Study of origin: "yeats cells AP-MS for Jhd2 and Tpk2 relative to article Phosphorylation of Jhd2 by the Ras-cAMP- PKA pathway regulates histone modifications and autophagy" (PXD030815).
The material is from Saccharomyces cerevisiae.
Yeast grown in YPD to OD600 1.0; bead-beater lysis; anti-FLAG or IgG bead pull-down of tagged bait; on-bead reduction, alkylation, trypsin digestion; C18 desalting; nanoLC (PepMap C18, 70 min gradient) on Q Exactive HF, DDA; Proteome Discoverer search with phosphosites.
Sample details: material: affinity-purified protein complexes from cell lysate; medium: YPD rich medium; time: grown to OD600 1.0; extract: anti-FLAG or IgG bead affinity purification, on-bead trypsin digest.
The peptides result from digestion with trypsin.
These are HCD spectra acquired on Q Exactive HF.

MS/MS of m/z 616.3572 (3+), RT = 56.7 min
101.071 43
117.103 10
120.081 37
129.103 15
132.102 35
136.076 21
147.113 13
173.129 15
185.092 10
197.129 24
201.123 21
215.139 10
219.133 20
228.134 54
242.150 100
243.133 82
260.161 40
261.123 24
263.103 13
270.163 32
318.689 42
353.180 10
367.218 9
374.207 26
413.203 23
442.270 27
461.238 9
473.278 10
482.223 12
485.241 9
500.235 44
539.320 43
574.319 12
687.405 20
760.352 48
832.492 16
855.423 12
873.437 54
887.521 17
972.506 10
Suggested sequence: KAELPPPVQSIIDNVVK
Est. probability: 99%
Other contenders: none
Theoretical neutral mass: 1846.0564 Da; Intensity explained: 28%; Cleavages seen: 10 of 16; Neutral mass: 1846.050 Da
Peaks accounted for: 101.071 imm Q | 539.320 b5 | 318.689 b6++ | 270.163 b5++ | 442.270 b4 | 687.405 y6 | 887.521 y8 | 832.492 b8 | 173.129 y3++ | 129.103 y1-H2O | 147.113 y1 | 574.319 y5 | 367.218 b7++